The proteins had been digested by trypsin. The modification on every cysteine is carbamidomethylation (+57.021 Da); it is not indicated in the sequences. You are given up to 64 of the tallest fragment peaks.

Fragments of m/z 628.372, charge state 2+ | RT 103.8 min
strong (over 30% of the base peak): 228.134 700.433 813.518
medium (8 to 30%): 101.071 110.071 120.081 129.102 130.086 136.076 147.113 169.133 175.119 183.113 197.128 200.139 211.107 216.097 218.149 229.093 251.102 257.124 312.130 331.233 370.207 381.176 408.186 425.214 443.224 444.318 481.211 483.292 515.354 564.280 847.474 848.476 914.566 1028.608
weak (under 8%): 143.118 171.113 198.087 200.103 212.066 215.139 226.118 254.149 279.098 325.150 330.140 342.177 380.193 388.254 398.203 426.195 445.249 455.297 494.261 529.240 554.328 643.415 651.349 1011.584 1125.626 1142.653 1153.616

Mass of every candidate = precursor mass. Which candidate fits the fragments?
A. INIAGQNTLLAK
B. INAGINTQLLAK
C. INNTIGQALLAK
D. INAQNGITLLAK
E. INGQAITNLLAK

Choose C, INNTIGQALLAK. For the b and y ions, the match counts are 7 for A, 7 for B, 14 for C, 7 for D and 7 for E.

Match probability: 99%
Fragment annotation: immonium Q (101.071), y1-H2O (129.102), y1-NH3 (130.086), internal IG-CO (143.118), y1 (147.113), internal IG (171.113), internal TI-H2O (197.128), internal NT-H2O (198.087), internal QA (200.103), a2 (200.139), b2-NH3 (211.107), internal TI (215.139), internal NT (216.097), y2 (218.149), b2 (228.134), internal NN (229.093), internal GQA (257.124), internal NNT-H2O (312.130), b3-NH3 (325.150), internal NNT (330.140), y3 (331.233), b3 (342.177), internal IGQA (370.207), b4-H2O (425.214), b4-NH3 (426.195), b4 (443.224), y4 (444.318), y5 (515.354), y6 (643.415), y7 (700.433), y8 (813.518), y9 (914.566), y10-NH3 (1011.584), y10 (1028.608), y11-NH3 (1125.626), y11 (1142.653)